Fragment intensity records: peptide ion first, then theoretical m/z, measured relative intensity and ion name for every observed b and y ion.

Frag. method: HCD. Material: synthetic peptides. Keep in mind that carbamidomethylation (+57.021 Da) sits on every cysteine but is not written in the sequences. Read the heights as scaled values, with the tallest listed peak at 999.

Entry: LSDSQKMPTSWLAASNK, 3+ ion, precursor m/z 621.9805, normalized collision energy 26
147.113, 21 "y1"
201.123, 270 "b2"
245.635, 6 "y5²⁺"
261.156, 57 "y2"
302.177, 53 "y6²⁺"
316.150, 46 "b3"
330.172, 9 "b6²⁺"
348.188, 125 "y3"
395.216, 73 "y7²⁺"
395.692, 12 "b7²⁺"
403.182, 34 "b4"
419.225, 275 "y4"
438.732, 24 "y8²⁺"
444.218, 34 "b8²⁺"
490.262, 999 "y5"
494.742, 44 "b9²⁺"
531.241, 65 "b5"
537.783, 182 "y10²⁺"
603.346, 575 "y6"
631.298, 143 "b11²⁺"
659.336, 62 "b6"
667.350, 100 "y12²⁺"
687.840, 58 "b12²⁺"
723.358, 51 "b13²⁺"
731.380, 68 "y13²⁺"
758.877, 9 "b14²⁺"
774.896, 158 "y14²⁺"
789.425, 206 "y7"
790.376, 243 "b7"
832.409, 632 "y15²⁺"
859.414, 20 "b16²⁺"
875.925, 626 "y16²⁺"
977.505, 68 "y9"
988.477, 94 "b9"
1074.558, 261 "y10"
1075.509, 227 "b10"
1205.598, 66 "y11"
1261.588, 92 "b11"
1333.693, 20 "y12"

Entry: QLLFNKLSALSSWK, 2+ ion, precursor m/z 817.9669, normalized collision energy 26
147.113, 356 "y1"
242.150, 922 "b2"
333.192, 404 "y2"
355.234, 940 "b3"
420.224, 410 "y3"
502.302, 118 "b4"
507.256, 517 "y4"
567.319, 132 "y10²⁺"
616.345, 131 "b5"
620.340, 220 "y5"
640.854, 187 "y11²⁺"
691.377, 295 "y6"
697.396, 797 "y12²⁺"
744.440, 138 "b6"
753.938, 268 "y13²⁺"
778.409, 873 "y7"
857.524, 135 "b7"
891.493, 999 "y8"
944.556, 45 "b8"
1015.594, 54 "b9"
1019.588, 415 "y9"
1128.678, 119 "b10"
1133.631, 664 "y10"
1280.700, 761 "y11"
1302.742, 57 "b12"
1393.784, 395 "y12"

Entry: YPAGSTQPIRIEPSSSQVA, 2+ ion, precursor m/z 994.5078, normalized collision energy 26
189.123, 22 "y2"
261.123, 92 "b2"
317.182, 45 "y3"
332.160, 90 "b3"
389.182, 43 "b4"
476.214, 50 "b5"
577.262, 34 "b6"
657.346, 17 "b12²⁺"
675.331, 458 "y7"
705.320, 197 "b7"
749.388, 40 "b14²⁺"
792.904, 37 "b15²⁺"
804.373, 38 "y8"
828.931, 19 "y16²⁺"
836.420, 61 "b16²⁺"
864.450, 23 "y17²⁺"
900.450, 799 "b17²⁺"
912.976, 227 "y18²⁺"
915.457, 79 "b9"
917.457, 26 "y9"
949.984, 999 "b18²⁺"
1071.558, 46 "b10"
1073.559, 94 "y10"
1184.642, 100 "b11"
1283.695, 286 "y12"
1313.685, 443 "b12"
1411.754, 70 "y13"
1497.770, 39 "b14"
1512.802, 43 "y14"
1584.802, 33 "b15"
1656.855, 70 "y16"
1727.892, 43 "y17"